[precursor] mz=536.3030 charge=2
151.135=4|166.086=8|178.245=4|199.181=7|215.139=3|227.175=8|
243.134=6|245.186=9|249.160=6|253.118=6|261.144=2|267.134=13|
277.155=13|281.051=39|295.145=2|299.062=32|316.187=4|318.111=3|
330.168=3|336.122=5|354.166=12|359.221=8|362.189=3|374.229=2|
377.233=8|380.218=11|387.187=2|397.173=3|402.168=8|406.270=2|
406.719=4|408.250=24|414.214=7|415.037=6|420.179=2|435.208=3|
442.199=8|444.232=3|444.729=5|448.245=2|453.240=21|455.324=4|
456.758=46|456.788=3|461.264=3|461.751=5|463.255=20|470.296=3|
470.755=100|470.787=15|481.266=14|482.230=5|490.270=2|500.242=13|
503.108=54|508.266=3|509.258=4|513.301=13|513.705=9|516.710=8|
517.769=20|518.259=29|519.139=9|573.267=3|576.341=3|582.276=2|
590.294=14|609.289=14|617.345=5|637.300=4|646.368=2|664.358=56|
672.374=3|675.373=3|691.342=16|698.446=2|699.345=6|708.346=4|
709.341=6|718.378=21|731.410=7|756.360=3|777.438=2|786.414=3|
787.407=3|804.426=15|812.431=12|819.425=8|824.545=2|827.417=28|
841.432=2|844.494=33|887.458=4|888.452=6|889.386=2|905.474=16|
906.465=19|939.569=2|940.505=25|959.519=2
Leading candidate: GRFFGVYLL
Estimated probability: 90%
Lower-ranked matches: none found
Mods: none
Formula: C54H78N12O11
Calculated mass: 1070.5913 Da
Precursor error: +0.1 ppm
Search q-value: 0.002
Species: Homo sapiens
Observed mass: 1070.591 Da
Peak annotations: 227.175 -> y2-H2O, 245.186 -> y2, 408.250 -> y3, 414.214 -> b7 2+, 461.751 -> b8-H2O 2+, 470.755 -> b8 2+, 508.266 -> b4, 664.358 -> b6, 827.417 -> b7, 940.505 -> b8

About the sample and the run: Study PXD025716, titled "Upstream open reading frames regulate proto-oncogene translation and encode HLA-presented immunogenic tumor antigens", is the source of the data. Biological source: Homo sapiens. The sample: material: CD34-enriched hematopoietic progenitor cells from mobilized blood; clinical group: benign (no hematological malignancy); extract: HLA class I peptides (W6/32 immunoaffinity); method: nano-LC-MS/MS, Orbitrap Fusion Lumos, CID, positive. Measurement was carried out with no protease digestion. Tandem mass spectra were obtained by CID.